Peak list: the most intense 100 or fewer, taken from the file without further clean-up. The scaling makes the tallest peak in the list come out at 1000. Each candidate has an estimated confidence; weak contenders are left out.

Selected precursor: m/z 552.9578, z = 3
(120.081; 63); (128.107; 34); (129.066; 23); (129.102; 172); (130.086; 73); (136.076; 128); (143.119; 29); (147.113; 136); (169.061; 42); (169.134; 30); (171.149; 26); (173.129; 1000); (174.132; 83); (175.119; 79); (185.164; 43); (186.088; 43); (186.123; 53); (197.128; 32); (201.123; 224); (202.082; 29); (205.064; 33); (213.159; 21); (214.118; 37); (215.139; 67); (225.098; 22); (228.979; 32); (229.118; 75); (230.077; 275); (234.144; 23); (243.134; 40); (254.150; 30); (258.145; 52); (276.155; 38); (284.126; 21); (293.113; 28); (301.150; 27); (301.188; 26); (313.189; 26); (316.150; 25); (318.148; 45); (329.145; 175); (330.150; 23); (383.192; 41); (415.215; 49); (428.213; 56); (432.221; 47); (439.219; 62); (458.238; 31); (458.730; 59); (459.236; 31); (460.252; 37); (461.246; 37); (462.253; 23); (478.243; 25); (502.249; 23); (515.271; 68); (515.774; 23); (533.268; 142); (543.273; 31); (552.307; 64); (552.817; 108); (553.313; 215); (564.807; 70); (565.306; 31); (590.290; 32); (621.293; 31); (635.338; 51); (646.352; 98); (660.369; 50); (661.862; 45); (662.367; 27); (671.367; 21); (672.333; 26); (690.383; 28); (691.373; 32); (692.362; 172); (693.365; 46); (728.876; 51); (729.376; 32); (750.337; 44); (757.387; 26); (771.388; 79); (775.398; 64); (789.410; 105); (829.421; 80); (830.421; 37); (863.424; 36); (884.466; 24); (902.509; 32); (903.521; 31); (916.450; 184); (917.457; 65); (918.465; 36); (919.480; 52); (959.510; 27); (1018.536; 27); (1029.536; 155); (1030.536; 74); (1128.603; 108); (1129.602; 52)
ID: not identified
Observed mass: 1655.852 Da

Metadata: Peptides were produced with trypsin as the protease. The mass spectrometer used was Orbitrap Exploris 480, with HCD as the fragmentation method.